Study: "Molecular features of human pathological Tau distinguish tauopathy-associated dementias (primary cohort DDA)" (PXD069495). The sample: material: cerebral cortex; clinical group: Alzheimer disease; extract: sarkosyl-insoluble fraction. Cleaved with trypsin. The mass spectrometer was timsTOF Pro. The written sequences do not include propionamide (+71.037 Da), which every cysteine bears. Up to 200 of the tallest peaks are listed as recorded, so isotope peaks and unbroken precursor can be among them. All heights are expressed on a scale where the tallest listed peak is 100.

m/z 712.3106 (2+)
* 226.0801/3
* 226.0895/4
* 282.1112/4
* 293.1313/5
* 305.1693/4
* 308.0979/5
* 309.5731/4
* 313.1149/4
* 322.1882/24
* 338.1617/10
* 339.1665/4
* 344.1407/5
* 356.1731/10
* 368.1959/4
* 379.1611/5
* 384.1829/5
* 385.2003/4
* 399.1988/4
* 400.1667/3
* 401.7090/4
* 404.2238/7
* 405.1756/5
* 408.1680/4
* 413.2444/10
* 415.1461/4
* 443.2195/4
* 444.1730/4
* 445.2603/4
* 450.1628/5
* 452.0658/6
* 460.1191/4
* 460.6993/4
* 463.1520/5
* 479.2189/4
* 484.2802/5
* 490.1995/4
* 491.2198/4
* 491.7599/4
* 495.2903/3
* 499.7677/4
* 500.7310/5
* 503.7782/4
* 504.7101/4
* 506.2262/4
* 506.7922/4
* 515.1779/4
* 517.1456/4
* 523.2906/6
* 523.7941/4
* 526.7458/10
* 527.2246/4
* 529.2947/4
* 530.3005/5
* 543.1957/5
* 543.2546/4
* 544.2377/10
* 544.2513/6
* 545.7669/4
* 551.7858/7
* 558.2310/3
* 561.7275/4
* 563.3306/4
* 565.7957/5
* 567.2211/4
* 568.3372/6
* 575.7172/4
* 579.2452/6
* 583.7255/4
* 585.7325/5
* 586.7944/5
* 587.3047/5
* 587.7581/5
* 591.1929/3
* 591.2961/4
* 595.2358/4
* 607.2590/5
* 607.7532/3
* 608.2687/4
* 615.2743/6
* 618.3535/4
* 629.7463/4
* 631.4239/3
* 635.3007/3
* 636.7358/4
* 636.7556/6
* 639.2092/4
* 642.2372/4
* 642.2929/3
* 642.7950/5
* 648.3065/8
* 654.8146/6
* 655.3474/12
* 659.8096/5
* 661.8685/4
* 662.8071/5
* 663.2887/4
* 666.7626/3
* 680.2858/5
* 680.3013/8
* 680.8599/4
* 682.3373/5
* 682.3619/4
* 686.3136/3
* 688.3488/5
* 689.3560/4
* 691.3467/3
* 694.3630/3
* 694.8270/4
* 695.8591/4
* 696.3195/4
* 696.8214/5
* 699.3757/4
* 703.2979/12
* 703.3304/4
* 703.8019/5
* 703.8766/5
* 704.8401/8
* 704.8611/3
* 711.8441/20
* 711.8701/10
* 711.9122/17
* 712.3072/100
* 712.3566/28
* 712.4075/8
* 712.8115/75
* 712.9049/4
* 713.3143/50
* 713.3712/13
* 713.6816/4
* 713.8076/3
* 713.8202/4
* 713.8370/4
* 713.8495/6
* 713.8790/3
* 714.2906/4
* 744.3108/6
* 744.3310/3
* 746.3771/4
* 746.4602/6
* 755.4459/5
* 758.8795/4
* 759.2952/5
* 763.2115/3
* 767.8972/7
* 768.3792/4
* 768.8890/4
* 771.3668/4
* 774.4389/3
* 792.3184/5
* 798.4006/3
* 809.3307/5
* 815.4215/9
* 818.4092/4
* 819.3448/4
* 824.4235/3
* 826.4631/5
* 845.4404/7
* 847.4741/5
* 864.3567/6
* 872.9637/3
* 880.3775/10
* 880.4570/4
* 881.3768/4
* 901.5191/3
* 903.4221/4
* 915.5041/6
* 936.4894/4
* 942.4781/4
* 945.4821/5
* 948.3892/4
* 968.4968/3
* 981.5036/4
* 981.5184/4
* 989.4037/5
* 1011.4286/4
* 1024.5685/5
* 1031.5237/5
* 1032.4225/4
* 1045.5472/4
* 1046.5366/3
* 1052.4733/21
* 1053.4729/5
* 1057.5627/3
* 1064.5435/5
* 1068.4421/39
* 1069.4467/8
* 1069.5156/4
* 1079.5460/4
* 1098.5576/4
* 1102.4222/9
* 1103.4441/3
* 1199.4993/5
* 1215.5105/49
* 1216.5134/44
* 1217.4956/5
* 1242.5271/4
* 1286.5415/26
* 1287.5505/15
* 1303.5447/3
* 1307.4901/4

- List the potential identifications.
  HAFGMAENEDFR
Assignment confidence: high
Close rivals: none close

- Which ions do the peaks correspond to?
  y2 at 322.19; b3-H2O at 338.16; b3-H2O iso1 at 339.17; b3 at 356.17; y6²⁺ at 405.18; int. AENE at 444.17; b10-NH3²⁺ at 543.20; b5 at 544.24; b6 at 615.27; y5 at 680.30; prec-H2O²⁺ at 703.30; prec-H2O²⁺ iso1 at 703.80; prec²⁺ at 712.31; prec²⁺ iso1 at 712.81; prec²⁺ iso2 at 713.31; b7 at 744.31; y6-NH3 at 792.32; y6 at 809.33; y7 at 880.38; y7 iso1 at 881.38; y8 at 1011.43; y9 at 1068.44; y9 iso1 at 1069.45; b10 at 1102.42; y10 at 1215.51; y10 iso1 at 1216.51; y11 at 1286.54; y11 iso1 at 1287.55

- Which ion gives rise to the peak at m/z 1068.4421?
  The signal at m/z 1068.4421 is annotated y9: the last 9 residues (GMAENEDFR), charge 1+.

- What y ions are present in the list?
  y2, y5, y6, y7, y8, y9, y10 and y11.

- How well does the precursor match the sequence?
  Error in ppm: +5.6 (calculated m/z 712.3066).

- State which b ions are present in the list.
  b3, b5, b6, b7 and b10.